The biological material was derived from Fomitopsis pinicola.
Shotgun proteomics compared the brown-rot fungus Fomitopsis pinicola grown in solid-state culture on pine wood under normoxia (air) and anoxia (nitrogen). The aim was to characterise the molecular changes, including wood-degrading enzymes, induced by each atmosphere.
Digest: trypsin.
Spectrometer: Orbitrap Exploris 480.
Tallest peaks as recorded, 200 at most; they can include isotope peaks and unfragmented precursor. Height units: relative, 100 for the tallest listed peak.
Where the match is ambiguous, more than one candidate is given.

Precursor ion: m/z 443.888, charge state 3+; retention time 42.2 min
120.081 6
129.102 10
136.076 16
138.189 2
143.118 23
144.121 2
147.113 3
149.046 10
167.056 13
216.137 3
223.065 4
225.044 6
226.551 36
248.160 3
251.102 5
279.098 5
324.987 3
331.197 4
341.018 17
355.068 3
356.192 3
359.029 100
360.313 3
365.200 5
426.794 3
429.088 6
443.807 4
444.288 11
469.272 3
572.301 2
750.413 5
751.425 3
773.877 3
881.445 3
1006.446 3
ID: GIYDMGFSKPSK (prob. 90%)
Molecular formula: C60H92N14O18S
Calculated monoisotopic mass: 1328.6435 Da
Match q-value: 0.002
Observed mass: 1328.642 Da
Residues the ladder does not order: G1-D4, G6-K9, P10-S11
Ions assigned:
147.11	y1
331.20	y3
750.41	y7
881.45	y8
129.10	y1-H2O
216.14	y2-H2O
143.12	a2
120.08	F immonium
136.08	Y immonium
144.12	a2 M+1